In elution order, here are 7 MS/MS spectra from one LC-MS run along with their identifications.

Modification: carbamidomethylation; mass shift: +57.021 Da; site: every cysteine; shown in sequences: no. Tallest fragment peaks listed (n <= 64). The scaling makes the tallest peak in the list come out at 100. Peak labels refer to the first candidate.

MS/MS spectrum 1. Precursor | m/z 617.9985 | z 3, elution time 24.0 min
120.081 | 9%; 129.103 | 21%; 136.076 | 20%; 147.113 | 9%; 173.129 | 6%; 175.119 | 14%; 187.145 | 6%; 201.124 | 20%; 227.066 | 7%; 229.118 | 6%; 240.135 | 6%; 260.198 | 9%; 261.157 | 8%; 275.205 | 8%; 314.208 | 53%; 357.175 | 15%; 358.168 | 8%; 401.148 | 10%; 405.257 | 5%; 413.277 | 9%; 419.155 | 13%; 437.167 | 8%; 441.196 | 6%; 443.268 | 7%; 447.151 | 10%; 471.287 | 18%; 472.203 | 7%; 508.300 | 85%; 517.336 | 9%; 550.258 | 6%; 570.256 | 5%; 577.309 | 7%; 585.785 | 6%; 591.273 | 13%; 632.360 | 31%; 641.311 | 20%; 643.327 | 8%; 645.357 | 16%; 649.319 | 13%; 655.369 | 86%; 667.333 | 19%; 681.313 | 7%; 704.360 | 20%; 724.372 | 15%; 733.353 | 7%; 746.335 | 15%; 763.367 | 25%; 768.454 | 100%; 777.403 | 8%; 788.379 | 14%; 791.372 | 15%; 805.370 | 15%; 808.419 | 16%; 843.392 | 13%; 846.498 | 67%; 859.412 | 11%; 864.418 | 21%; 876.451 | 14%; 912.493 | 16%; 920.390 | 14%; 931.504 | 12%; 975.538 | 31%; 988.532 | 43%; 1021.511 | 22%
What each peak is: 147.113 (y1 +K) | 275.205 (y2 +K) | 517.336 (y4 +LE) | 632.360 (y5 +D) | 846.498 (y7 +TI) | 975.538 (y8 +E) | 405.257 (b3 +YKI) | 649.319 (b5 +DE) | 763.367 (b6 +N) | 876.451 (b7 +L) | 724.372 (b12++) | 129.103 (y1-H2O) | 746.335 (b6-NH3) | 859.412 (b7-NH3) | 357.175 (internal ENL) | 472.203 (internal IDEN) | 136.076 (immonium Y)
Leading candidate: YKIDENLETIDLEKK as its M+1 isotope (99%)

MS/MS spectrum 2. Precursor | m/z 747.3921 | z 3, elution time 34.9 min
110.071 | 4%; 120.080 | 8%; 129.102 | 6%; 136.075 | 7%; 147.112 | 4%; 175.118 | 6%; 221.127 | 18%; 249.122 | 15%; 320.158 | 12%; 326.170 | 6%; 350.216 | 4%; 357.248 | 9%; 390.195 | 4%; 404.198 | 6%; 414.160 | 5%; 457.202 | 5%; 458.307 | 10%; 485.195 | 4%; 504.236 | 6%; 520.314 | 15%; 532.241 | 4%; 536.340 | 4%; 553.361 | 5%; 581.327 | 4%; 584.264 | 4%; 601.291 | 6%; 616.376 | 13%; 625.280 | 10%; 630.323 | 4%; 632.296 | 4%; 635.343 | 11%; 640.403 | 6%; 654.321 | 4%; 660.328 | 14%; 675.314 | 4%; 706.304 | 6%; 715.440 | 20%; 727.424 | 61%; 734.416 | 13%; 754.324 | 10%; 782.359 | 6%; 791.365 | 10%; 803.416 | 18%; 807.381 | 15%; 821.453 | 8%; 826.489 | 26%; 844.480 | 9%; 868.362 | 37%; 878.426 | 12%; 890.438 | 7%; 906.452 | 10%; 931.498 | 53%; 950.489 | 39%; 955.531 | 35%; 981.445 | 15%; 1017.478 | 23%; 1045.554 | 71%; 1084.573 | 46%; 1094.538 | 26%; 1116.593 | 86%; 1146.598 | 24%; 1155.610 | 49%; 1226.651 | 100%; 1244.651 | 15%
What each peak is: 147.112 (y1 +K) | 625.280 (y5) | 754.324 (y6 +E) | 868.362 (y7 +N) | 981.445 (y8 +L) | 1094.538 (y9 +L) | 803.416 (y14++) | 350.216 (b3 +IVH) | 520.314 (b5 +GL) | 635.343 (b6 +D) | 734.416 (b7 +V) | 821.453 (b8 +S) | 950.489 (b9 +E) | 1146.598 (b11 +PV) | 129.102 (y1-H2O) | 326.170 (internal EPV) | 110.071 (immonium H)
Leading candidate: IVHGLDVSEPVLLNESM(diox)VEK (90%)

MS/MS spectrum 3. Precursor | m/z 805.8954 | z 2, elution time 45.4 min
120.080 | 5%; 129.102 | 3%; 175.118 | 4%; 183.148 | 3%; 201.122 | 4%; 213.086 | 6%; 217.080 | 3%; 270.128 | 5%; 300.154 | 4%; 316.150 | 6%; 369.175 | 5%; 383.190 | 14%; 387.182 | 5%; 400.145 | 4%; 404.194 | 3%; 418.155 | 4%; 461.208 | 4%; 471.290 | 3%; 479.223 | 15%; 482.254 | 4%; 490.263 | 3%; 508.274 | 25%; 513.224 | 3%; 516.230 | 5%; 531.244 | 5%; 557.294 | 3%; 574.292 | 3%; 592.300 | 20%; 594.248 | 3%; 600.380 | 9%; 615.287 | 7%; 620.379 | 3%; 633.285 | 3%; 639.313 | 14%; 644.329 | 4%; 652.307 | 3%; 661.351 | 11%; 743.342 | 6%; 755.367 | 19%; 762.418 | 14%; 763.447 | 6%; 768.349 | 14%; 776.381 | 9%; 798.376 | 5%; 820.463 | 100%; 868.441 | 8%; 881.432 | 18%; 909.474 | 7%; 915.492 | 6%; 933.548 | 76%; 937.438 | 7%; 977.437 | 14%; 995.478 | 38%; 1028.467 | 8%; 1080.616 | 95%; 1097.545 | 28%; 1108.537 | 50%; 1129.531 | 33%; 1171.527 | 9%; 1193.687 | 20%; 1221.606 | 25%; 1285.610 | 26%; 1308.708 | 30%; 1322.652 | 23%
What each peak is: 479.223 (y4) | 592.300 (y5 +I) | 755.367 (y6 +Y) | 868.441 (y7 +L) | 1028.467 (y8 +C) | 1129.531 (y9 +T) | 1285.610 (y11 +GV) | 213.086 (b2 +DP) | 383.190 (b4 +IG) | 482.254 (b5 +V) | 743.342 (b7 +TC) | 129.102 (y1-H2O) | 461.208 (y4-H2O)
Leading candidate: DPIGVTCLYIGW(diox)GK (85%)

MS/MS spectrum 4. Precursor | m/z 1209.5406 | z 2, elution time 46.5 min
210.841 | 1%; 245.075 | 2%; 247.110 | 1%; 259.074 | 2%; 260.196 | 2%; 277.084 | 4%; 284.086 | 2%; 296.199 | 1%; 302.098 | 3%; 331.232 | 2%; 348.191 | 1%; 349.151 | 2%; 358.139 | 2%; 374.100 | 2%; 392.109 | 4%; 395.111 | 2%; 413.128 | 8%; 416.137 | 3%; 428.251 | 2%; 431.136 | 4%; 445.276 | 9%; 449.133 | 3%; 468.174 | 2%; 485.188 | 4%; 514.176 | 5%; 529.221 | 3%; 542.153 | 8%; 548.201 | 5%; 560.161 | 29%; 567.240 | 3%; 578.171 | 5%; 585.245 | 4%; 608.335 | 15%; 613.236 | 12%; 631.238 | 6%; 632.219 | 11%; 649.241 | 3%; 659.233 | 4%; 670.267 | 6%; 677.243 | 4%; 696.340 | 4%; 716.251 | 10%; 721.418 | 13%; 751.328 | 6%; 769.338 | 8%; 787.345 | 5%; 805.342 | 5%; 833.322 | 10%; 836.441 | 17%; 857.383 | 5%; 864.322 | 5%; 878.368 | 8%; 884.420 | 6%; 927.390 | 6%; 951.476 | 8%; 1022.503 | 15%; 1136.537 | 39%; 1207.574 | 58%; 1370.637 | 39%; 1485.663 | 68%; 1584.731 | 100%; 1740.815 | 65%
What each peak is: 260.196 (y2 +LK) | 331.232 (y3 +A) | 445.276 (y4 +N) | 608.335 (y5 +Y) | 721.418 (y6 +L) | 836.441 (y7 +D) | 951.476 (y8 +D) | 1022.503 (y9 +A) | 1136.537 (y10 +N) | 1207.574 (y11 +A) | 1370.637 (y12 +Y) | 1485.663 (y13 +D) | 1584.731 (y14 +V) | 1740.815 (y16 +GV) | 302.098 (b3 +EGD) | 431.136 (b4 +E) | 578.171 (b5 +M(ox)) | 677.243 (b6 +V) | 833.322 (b8 +GV) | 428.251 (y4-NH3) | 284.086 (b3-H2O) | 413.128 (b4-H2O) | 514.176 (b5-CH4SO) | 560.161 (b5-H2O) | 613.236 (b6-CH4SO) | 659.233 (b6-H2O) | 716.251 (b7-H2O) | 649.241 (a6) | 245.075 (internal DE) | 247.110 (internal M(ox)V) | 259.074 (internal EM(ox)-H2O) | 277.084 (internal EM(ox)) | 374.100 (internal DEM(ox)-H2O) | 392.109 (internal DEM(ox)) | 416.137 (internal NADD) | 449.133 (internal GDEM(ox))
Leading candidate: EGDEM(ox)VGVVDYANADDLYNALK as its M+1 isotope (99%)

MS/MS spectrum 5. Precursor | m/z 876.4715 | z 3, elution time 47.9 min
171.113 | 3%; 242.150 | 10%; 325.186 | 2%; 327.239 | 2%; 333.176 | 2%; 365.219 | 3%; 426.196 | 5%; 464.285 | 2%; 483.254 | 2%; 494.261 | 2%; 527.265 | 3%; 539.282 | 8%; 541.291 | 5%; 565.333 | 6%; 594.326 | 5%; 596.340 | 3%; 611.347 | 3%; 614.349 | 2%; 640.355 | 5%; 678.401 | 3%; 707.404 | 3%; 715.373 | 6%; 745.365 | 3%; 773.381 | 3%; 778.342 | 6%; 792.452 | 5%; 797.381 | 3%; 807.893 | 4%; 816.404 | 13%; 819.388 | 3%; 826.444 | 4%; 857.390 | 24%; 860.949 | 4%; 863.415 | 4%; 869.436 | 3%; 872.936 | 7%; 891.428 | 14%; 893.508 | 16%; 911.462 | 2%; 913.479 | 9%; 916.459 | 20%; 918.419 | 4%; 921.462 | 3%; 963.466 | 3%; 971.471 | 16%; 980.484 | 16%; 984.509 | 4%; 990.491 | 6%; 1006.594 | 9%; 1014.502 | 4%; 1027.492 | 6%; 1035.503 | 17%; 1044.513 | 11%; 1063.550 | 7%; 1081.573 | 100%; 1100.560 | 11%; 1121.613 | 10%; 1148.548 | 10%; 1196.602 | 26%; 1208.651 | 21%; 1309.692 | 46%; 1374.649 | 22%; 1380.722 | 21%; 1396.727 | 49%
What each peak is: 527.265 (y4) | 640.355 (y5 +L) | 826.444 (y7 +SV) | 913.479 (y8 +S) | 984.509 (y9 +A) | 1081.573 (y10 +P) | 541.291 (y10++) | 1196.602 (y11 +D) | 1309.692 (y12 +L) | 1380.722 (y13 +A) | 1063.550 (y20++) | 614.349 (b6) | 325.186 (b3-H2O) | 483.254 (b5-H2O) | 596.340 (b6-H2O) | 242.150 (internal GLA)
Leading candidate: LTQASLLYGEGLALDPASSVLHTNR as its M+1 isotope (90%)

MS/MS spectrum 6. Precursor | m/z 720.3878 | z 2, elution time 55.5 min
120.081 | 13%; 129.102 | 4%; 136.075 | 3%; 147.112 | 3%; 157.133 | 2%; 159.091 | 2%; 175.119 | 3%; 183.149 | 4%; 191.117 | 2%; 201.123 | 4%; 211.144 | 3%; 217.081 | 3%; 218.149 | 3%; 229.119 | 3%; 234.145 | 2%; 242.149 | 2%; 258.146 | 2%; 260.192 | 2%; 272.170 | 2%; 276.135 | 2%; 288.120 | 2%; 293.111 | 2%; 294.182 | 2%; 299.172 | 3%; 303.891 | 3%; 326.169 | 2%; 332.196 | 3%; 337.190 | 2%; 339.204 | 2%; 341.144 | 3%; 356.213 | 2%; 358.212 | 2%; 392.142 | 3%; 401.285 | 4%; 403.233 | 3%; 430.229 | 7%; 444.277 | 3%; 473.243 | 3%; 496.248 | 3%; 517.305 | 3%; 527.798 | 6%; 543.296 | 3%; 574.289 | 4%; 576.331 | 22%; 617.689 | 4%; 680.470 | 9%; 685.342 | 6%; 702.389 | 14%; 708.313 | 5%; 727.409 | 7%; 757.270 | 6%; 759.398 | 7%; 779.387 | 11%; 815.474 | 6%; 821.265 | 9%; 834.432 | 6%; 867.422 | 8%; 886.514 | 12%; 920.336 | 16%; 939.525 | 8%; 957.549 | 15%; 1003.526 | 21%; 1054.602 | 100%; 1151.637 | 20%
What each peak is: 175.119 (y1 +R) | 401.285 (y3 +IL) | 702.389 (y5 +WD) | 815.474 (y6 +I) | 886.514 (y7 +A) | 957.549 (y8 +A) | 1054.602 (y9 +P) | 527.798 (y9++) | 576.331 (y10++ +P) | 217.081 (b2 +TD) | 288.120 (b3 +A) | 201.123 (internal DI-CO) | 229.119 (internal DI) | 159.091 (immonium W)
Leading candidate: TDAPPAAIWDILR as its M+1 isotope (99%)

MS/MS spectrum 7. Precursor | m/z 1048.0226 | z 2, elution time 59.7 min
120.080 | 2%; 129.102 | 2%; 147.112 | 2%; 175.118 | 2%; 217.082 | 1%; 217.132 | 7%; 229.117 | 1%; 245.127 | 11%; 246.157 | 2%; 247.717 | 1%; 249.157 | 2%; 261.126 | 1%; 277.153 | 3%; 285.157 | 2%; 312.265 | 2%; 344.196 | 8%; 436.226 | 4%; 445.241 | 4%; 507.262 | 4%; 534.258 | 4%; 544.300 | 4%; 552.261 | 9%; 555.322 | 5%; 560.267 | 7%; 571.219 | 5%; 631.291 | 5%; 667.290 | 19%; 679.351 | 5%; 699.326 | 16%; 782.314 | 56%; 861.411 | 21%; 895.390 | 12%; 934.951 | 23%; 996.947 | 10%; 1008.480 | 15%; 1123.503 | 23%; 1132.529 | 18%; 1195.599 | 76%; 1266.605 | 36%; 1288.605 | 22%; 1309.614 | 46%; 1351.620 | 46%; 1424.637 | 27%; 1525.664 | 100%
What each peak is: 147.112 (y1 +K) | 552.261 (y4 +EFE) | 667.290 (y5 +D) | 782.314 (y6 +N(deam)) | 895.390 (y7 +I) | 1008.480 (y8 +L) | 1123.503 (y9 +D) | 1309.614 (y11 +SV) | 1424.637 (y12 +D) | 1525.664 (y13 +T) | 934.951 (y16++ +PFV) | 129.102 (y1-H2O) | 534.258 (y4-H2O) | 217.082 (internal TD) | 217.132 (internal PF-CO) | 229.117 (internal DL) | 245.127 (internal PF) | 344.196 (internal PFV) | 445.241 (internal PFVT) | 560.267 (internal PFVTD) | 120.080 (immonium F)
Leading candidate: LLPFVTDSVDLIN(deam)DEFEK (99%)

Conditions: The sample was taken from Polytomella sp. SAG 198.80. Sample conditions: strain: SAG 198.80; material: cells; medium: HAP medium with acetate (1 gC/L); time: exponential growth phase. For digestion, trypsin was used. Spectra were acquired on Q Exactive HF.